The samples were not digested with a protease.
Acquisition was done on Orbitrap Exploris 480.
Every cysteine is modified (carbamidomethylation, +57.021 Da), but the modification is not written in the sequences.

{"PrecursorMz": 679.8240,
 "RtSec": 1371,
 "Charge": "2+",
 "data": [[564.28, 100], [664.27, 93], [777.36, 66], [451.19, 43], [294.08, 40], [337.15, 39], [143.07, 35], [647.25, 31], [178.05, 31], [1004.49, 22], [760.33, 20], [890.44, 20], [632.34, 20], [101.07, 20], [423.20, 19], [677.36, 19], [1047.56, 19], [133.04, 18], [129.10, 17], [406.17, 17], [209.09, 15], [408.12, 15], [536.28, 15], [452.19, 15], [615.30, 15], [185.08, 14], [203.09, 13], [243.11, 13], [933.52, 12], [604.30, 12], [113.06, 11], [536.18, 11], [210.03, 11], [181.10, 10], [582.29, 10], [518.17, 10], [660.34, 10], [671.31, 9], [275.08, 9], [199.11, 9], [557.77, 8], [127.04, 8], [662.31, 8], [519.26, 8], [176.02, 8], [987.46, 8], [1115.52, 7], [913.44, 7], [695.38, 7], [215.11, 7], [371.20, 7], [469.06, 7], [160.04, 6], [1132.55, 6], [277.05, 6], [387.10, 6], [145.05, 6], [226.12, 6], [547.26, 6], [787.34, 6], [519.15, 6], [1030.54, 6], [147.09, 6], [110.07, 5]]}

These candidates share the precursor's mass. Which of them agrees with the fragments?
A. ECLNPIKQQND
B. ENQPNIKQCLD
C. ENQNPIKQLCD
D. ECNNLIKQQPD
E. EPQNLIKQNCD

The answer is E. For the b and y ions, the match counts are 1 for A, 2 for B, 2 for C, 2 for D and 11 for E.

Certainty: 0.99
Ions assigned:
564.28: b5-H2O
664.27: y5
777.36: y6
451.19: b4-H2O
294.08: y2
337.15: b3-H2O
647.25: y5-NH3
1004.49: y8
760.33: y6-NH3
890.44: y7
101.07: Q immonium
677.36: b6-H2O
1047.56: b9-H2O
133.04: C(cam) immonium
209.09: b2-H2O
408.12: y3
615.30: y10(2+)
243.11: int(QN)
933.52: b8-H2O
604.30: b10-H2O(2+)
536.18: y4
582.29: b5
671.31: parent-NH3(2+)
275.08: int(NC)
199.11: a2
557.77: y9-H2O(2+)
987.46: y8-NH3
1115.52: y9-NH3
695.38: b6
215.11: int(QN-CO)
371.20: int(KQN)
1132.55: y9
226.12: int(PQ)
519.15: y4-NH3